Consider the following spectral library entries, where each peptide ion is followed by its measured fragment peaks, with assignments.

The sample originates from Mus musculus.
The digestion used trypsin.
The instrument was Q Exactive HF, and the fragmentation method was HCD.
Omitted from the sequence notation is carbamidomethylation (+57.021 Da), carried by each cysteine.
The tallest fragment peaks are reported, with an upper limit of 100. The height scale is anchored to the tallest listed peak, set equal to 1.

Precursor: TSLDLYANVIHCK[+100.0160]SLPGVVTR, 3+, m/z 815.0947
[110.072,0.25] <imm(H)>
[116.071,0.14]
[120.081,0.03]
[129.103,0.05]
[136.076,0.27] <imm(Y)>
[143.081,0.13]
[145.061,0.05]
[161.092,0.58] <a2>
[166.061,0.04]
[171.076,0.22] <b2-H2O>
[173.128,0.19] <int(SL-CO)>
[175.119,0.19] <y1>
[183.113,0.05] <int(SL-H2O)>
[184.097,0.07]
[186.087,0.14] <int(AN)>
[186.124,0.06] <int(NV-CO)>
[189.087,0.84] <b2>
[201.123,0.33] <int(SL)>
[214.119,0.08] <int(NV)>
[229.118,0.31] <int(LD)>
[233.132,0.06]
[235.107,0.05] <int(YA)>
[240.135,0.04]
[249.161,0.08] <int(LY-CO)>
[251.150,0.07] <int(IH)>
[254.151,0.04] <int(PGV)>
[257.149,0.06]
[259.141,0.04] <y2-NH3>
[261.127,0.04]
[276.166,0.13] <y2>
[277.153,0.07] <int(LY)>
[284.160,0.46] <b3-H2O>
[285.156,0.26] <int(ANV)>
[298.097,0.08] <int(HC)>
[298.139,0.04] <int(K[+100.0160]S-H2O)>
[302.171,0.07] <b3>
[312.154,0.05]
[314.693,0.10] <y6^2>
[316.151,0.33] <int(K[+100.0160]S)>
[327.203,0.04] <int(NVI)>
[330.167,0.04]
[342.203,0.10] <int(LDL)>
[349.151,0.21] <int(YAN)>
[353.219,0.04] <int(PGVV)>
[355.160,0.06]
[375.235,0.18] <y3>
[381.174,0.11]
[392.181,0.10] <int(DLY)>
[398.238,0.05] <int(ANVI)>
[399.187,0.23] <b4-H2O>
[411.225,0.04] <int(K[+100.0160]SL-H2O)>
[417.198,0.59] <b4>
[420.224,0.11]
[429.236,0.05] <int(K[+100.0160]SL)>
[448.220,0.15] <int(YANV)>
[463.218,0.06] <int(DLYA)>
[484.277,0.04]
[485.265,0.06]
[494.260,0.05]
[502.287,0.09] <a5>
[512.272,0.12] <b5-H2O>
[516.279,0.04]
[530.281,0.08] <b5>
[531.331,0.10] <y5>
[533.307,0.05]
[535.313,0.05]
[544.273,0.05]
[561.304,0.06]
[611.352,0.05] <y6-NH3>
[627.346,0.07]
[628.379,1.00] <y6>
[675.338,0.03] <b6-H2O>
[676.330,0.09]
[677.350,0.47] <y11^2>
[698.361,0.06]
[726.321,0.04]
[733.894,0.15] <y12^2>
[741.465,0.14] <y7>
[783.431,0.07] <y13^2>
[789.412,0.04]
[825.956,0.04]
[826.457,0.06]
[828.496,0.28] <y8>
[840.450,0.18] <y14^2>
[867.452,0.04] <y15-NH3^2>
[875.968,0.39] <y15^2>
[907.492,0.09]
[948.986,0.04] <y16-NH3^2>
[957.500,0.43] <y16^2>
[985.563,0.05]
[1014.041,0.13] <y17^2>
[1021.540,0.04]
[1056.607,0.14] <y9>
[1071.555,0.18] <y18^2>
[1073.046,0.06]
[1128.110,0.05]
[1128.597,0.06]
[1216.637,0.26] <y10>
[1353.696,0.31] <y11>
[1466.782,0.11] <y12>
Match probability: 99%

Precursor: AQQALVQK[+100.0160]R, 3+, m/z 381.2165
[101.071,0.36] <imm(Q)>
[110.072,0.65]
[111.044,0.12]
[112.087,0.06] <imm(R-NH3)>
[116.071,0.10]
[120.081,0.13]
[129.066,0.18]
[129.103,0.29]
[130.086,0.13]
[131.001,0.05]
[136.076,0.11]
[140.143,0.07]
[147.113,0.20]
[154.098,0.06]
[155.081,0.09]
[156.077,0.31]
[157.133,0.10]
[158.093,0.14] <y1-NH3>
[166.050,0.08]
[167.118,0.05]
[172.108,0.12] <a2>
[173.128,0.06]
[175.119,0.97] <y1>
[182.093,0.08] <b2-H2O>
[183.077,0.22] <b2-NH3>
[183.113,0.09]
[184.097,0.39]
[185.129,0.09]
[185.164,0.06]
[197.128,0.10]
[199.180,0.05]
[200.103,0.76] <b2>
[206.995,0.05]
[211.108,0.05]
[217.130,0.06]
[217.782,0.35]
[223.108,0.11]
[223.155,0.07]
[235.027,0.36]
[235.119,0.05]
[239.115,0.05]
[240.098,0.11]
[248.628,0.11]
[251.018,0.05]
[251.151,0.10]
[253.036,0.09]
[253.130,0.08]
[257.123,0.06]
[262.615,0.06]
[268.165,0.06]
[268.959,0.08]
[279.054,0.20]
[285.117,0.05]
[286.186,0.05]
[288.204,0.06]
[289.163,0.06]
[291.088,0.05]
[294.144,0.12]
[296.161,0.10]
[297.065,0.18]
[298.164,0.07]
[303.214,0.19]
[304.690,0.06]
[311.135,0.29] <b3-NH3>
[313.187,0.16] <int(QAL)>
[322.141,0.06]
[328.161,0.49] <b3>
[339.056,0.10]
[356.155,0.14]
[359.030,0.06]
[363.110,0.12]
[371.201,0.09] <a4>
[384.222,0.10]
[385.218,0.07] <y2-H2O>
[386.203,0.07] <y2-NH3>
[396.226,0.12]
[399.198,0.63] <b4>
[401.250,0.05]
[402.246,0.11]
[403.230,0.41] <y2>
[413.267,0.06]
[414.245,0.12]
[417.260,0.06]
[424.218,0.05]
[431.273,0.32]
[467.263,0.06]
[484.281,0.05]
[494.274,0.05] <b5-H2O>
[495.254,0.06] <b5-NH3>
[496.254,0.12]
[501.309,0.07]
[512.280,0.13] <b5>
[513.276,0.21] <y3-H2O>
[514.262,0.33] <y3-NH3>
[530.339,0.14]
[531.288,1.00] <y3>
[562.298,0.07]
[595.321,0.09]
[630.359,0.36] <y4>
[631.353,0.10]
Match probability: 99%